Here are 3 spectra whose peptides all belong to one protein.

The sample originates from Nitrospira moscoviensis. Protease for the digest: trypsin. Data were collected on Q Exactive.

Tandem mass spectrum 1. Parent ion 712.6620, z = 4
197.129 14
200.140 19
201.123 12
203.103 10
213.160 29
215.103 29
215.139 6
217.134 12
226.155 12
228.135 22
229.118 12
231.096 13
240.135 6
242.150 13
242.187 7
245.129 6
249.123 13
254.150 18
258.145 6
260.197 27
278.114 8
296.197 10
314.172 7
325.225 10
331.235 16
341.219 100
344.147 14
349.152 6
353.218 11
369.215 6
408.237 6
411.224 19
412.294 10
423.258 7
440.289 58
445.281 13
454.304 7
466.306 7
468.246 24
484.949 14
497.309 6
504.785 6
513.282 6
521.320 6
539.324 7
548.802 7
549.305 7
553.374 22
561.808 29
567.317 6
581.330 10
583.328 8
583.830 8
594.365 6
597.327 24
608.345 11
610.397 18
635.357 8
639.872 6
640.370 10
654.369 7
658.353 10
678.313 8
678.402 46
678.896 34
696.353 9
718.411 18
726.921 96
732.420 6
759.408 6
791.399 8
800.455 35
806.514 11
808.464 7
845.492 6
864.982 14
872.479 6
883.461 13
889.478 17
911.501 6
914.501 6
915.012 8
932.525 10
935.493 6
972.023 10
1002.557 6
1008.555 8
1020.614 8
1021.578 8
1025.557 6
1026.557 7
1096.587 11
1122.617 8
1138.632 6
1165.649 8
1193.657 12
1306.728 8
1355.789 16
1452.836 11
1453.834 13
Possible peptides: {"VIQVIGPVVDVEFPPGRLPNIYNALK": "99%"}
Annotated peaks:
- b(3)+, 341.219
- y(13)++, 726.921
- b(4)+, 440.289
- y(12)++, 678.402
- y(14)++, 800.455
- b(2)+, 213.160
- int(VD), 215.103
- y(2)+, 260.197
- int(QV), 228.135
- b(5)+, 553.374
- int(PVVD), 411.224
- int(QV-CO), 200.140
- b(6)+, 610.397
- y(13)-NH3++, 718.411
- int(GPV), 254.150
- y(3)+, 331.235
- y(12)+, 1355.789
- int(DVE), 344.147
- y(15)++, 864.982
- int(PV), 197.129
- y(13)+++, 484.949
- y(13)+ 13C, 1453.834
- int(IQ), 242.150
- y(4)+, 445.281
- int(VE), 229.118
- b(22)-NH3++, 1193.657
- int(VE-CO), 201.123
- int(FP-CO), 217.134
- y(5)+, 608.345
- int(GPVV), 353.218
- b(8)+, 806.514
- y(13)+, 1452.836
- y(8)+, 932.525
- y(17)++, 972.023
- a(4)+, 412.294
- int(PVV), 296.197
- y(18)++, 1021.578
- b(10)+, 1020.614
- int(YN), 278.114
- int(VVD), 314.172
- b(4)-NH3+, 423.258
- y(2)-H2O+, 242.187
- int(IQVI), 454.304
- int(FP), 245.129
- int(YNA), 349.152
- y(16)++, 914.501
- int(PPGR), 408.237
- int(PPGRL), 521.320

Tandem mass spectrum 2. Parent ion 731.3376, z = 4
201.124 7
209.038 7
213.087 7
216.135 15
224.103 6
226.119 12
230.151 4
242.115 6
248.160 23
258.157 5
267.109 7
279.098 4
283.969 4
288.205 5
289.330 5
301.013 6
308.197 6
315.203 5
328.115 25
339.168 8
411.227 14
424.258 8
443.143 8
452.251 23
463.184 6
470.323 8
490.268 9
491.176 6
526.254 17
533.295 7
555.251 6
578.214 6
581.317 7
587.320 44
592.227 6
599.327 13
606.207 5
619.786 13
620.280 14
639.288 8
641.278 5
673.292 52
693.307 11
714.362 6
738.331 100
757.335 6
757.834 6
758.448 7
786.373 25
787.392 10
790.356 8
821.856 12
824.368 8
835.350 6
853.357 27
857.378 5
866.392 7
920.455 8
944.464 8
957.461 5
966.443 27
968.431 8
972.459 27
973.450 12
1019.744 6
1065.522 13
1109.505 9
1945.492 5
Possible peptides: {"TREGNDLWHEM[+15.9949]QESKVIDPDDYTK": "99%"}
Annotated peaks:
- y(6)+, 738.331
- b(6)+, 673.292
- b(8)+, 972.459
- y(7)+, 853.357
- y(8)+, 966.443
- b(7)+, 786.373
- int(DPD), 328.115
- y(2)+, 248.160
- y(4)+, 526.254
- int(SK), 216.135
- y(3)+, 411.227
- b(10)++, 619.786
- y(9)+, 1065.522
- b(13)++, 821.856
- b(11)++, 693.307
- b(9)+, 1109.505
- a(8)+, 944.464
- int(DPDD), 443.143
- int(DP), 213.087
- int(HE), 267.109
- int(PDDY), 491.176
- int(PDDYT), 592.227
- b(12)++ 13C, 757.834
- b(9)++, 555.251
- b(12)++, 757.335
- y(7)-H2O+, 835.350
- y(5)+, 641.278
- int(SKV), 315.203
- b(2)+, 258.157
- y(2)-H2O+, 230.151
- int(DY), 279.098

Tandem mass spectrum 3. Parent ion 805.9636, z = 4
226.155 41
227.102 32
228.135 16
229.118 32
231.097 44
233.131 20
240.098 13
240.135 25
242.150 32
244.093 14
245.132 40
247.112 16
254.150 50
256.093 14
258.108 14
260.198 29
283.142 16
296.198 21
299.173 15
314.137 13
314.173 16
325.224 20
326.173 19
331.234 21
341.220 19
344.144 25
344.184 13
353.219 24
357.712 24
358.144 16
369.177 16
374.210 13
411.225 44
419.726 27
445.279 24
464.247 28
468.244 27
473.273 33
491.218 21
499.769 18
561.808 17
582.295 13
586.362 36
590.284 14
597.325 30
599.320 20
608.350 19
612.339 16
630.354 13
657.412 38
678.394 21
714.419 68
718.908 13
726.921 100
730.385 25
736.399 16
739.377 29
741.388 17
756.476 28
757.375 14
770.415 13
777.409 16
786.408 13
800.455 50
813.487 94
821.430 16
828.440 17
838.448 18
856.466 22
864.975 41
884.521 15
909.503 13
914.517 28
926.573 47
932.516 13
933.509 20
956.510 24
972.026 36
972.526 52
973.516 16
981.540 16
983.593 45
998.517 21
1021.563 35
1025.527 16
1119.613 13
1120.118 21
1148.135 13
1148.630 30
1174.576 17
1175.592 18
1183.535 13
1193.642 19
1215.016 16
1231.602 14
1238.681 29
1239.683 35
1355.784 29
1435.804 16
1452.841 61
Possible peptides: {"STGKVIQVIGPVVDVEFPPGRLPNIYNALK": "99%"}
Annotated peaks:
- y(13)++, 726.921
- b(8)+, 813.487
- b(7)+, 714.419
- y(13)+, 1452.841
- y(17)++ 13C, 972.526
- int(GPV), 254.150
- y(14)++, 800.455
- b(9)+, 926.573
- b(10)+, 983.593
- int(PVVD), 411.225
- y(15)++, 864.975
- b(6)+, 586.362
- y(17)++, 972.026
- y(18)++, 1021.563
- b(5)+, 473.273
- y(21)++ 13C, 1148.630
- y(12)+, 1355.784
- y(2)+, 260.198
- y(16)++, 914.517
- int(DVE), 344.144
- int(GPVV), 353.219
- y(4)+, 445.279
- b(7)++, 357.712
- y(15)-NH3++, 856.466
- int(DVEF), 491.218
- int(PVV), 296.198
- y(12)++, 678.394
- y(3)+, 331.234
- y(20)++ 13C, 1120.118
- y(5)+, 608.350
- int(VIQ), 341.220
- y(13)-NH3+, 1435.804
- b(5)-H2O++, 228.135
- int(VVD), 314.173
- int(NAL), 299.173
- b(4)+, 374.210
- y(20)++, 1119.613
- y(8)+, 932.516
- y(21)++, 1148.135

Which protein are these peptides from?
ATP synthase subunit beta (atpD, A0A0K2G7Z8).

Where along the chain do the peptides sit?
STGKVIQVIGPVVDVEFPPGRLPNIYNALK (2-31), VIQVIGPVVDVEFPPGRLPNIYNALK (6-31), TREGNDLWHEMQESKVIDPDDYTK (192-215).

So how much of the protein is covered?
11% (54 of 480 residues).